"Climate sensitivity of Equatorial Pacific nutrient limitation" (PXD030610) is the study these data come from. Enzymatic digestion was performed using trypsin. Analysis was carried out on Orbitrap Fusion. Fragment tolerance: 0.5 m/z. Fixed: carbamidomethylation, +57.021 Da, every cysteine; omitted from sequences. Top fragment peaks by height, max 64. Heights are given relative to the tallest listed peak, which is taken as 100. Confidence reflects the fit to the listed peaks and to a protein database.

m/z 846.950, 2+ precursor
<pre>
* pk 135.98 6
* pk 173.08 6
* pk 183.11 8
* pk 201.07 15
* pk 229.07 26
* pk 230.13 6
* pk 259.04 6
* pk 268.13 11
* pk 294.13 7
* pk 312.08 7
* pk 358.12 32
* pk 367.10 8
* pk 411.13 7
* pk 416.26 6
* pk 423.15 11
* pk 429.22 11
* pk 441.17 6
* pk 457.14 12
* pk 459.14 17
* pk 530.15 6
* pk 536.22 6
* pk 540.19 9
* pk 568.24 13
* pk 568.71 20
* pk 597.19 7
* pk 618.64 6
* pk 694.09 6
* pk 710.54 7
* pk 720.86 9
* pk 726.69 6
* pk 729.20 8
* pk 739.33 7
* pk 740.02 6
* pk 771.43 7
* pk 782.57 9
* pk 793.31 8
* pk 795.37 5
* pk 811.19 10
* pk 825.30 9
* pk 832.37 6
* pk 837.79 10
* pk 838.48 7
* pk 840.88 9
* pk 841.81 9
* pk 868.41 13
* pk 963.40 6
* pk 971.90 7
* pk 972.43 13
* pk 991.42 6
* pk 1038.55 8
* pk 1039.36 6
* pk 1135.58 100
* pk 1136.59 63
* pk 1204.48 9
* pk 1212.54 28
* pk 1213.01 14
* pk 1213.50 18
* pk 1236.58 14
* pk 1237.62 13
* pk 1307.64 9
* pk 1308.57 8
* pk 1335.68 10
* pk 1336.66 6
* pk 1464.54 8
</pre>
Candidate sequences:
  VEEVTPGIGQFEIFK	0.99
Elemental formula: C79H121N17O24; Monoisotopic mass: 1691.8770 Da; Bond coverage: 8 of 14; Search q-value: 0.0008; Neutral mass: 1691.885 Da; Residues the ladder does not order: V1-E2, G7-I8, G9-F11, E12-I13, F14-K15
Ion assignments: 1135.58 -> y10, 1136.59 -> y10 isotope, 358.12 -> b3, 229.07 -> b2, 568.71 -> y10++, 201.07 -> a2, 1236.58 -> y11, 868.41 -> y7, 1237.62 -> y11 isotope, 457.14 -> b4, 429.22 -> a4, 1335.68 -> y12, 837.79 -> parent-H2O++, 825.30 -> b8, 540.19 -> b5-H2O, 1038.55 -> y9, 793.31 -> y6-H2O, 294.13 -> y2, 963.40 -> y8-H2O, 536.22 -> y4, 1039.36 -> y9 isotope, 530.15 -> a5, 1336.66 -> y12 isotope